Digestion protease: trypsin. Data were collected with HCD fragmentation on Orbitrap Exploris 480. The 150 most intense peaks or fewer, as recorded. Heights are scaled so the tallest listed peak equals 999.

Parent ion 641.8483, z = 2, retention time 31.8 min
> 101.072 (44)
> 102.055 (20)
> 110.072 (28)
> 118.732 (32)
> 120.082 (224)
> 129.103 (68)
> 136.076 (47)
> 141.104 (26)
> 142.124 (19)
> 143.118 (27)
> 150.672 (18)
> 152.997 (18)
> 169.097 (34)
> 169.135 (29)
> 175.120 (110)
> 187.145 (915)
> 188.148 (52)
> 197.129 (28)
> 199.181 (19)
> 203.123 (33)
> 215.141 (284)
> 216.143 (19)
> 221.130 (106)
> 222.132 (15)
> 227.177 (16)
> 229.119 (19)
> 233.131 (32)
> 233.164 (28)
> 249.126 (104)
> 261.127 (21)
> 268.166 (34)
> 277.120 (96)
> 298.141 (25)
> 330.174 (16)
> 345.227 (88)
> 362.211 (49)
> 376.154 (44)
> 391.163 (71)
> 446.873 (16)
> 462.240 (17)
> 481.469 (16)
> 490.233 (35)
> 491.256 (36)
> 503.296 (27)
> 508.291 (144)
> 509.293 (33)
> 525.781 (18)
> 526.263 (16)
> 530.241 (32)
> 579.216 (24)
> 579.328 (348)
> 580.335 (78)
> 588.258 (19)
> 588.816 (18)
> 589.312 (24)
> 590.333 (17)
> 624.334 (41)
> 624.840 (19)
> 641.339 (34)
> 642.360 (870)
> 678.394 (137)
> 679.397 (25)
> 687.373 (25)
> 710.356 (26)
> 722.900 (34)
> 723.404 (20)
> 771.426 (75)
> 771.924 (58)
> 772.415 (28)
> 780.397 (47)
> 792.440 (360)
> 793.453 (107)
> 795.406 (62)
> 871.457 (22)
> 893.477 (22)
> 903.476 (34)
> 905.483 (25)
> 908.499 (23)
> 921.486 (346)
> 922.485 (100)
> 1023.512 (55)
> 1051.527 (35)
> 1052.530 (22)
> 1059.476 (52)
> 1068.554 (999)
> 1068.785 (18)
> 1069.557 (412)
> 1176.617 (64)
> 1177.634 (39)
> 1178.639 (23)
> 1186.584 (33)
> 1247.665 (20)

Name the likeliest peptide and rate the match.
TIFENVAYGLR
P(correct): 99%
Could also be: none found

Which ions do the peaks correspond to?
immonium E (102.055) | immonium F (120.082) | immonium Y (136.076) | y1 (175.120) | a2 (187.145) | a2 13C (188.148) | b2-H2O (197.129) | b2 (215.141) | b2 13C (216.143) | internal-FE-CO (249.126) | internal-FE (277.120) | y3 (345.227) | b3 (362.211) | internal-FEN (391.163) | internal-FENV (490.233) | b4 (491.256) | y4 (508.291) | y4 13C (509.293) | y9-H2O++ (525.781) | y9-NH3++ (526.263) | y5 (579.328) | y5 13C (580.335) | y6 (678.394) | y6 13C (679.397) | y7 (792.440) | y8-H2O (903.476) | y8 (921.486) | y8 13C (922.485) | y9-NH3 (1051.527) | y9-NH3 13C (1052.530) | y9 (1068.554) | y9 13C (1069.557)

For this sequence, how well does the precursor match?
The theoretical value, m/z 641.8431, yields a relative error of +8.0 ppm.

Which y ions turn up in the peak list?
y1, y3, y4, y5, y6, y7, y8 and y9.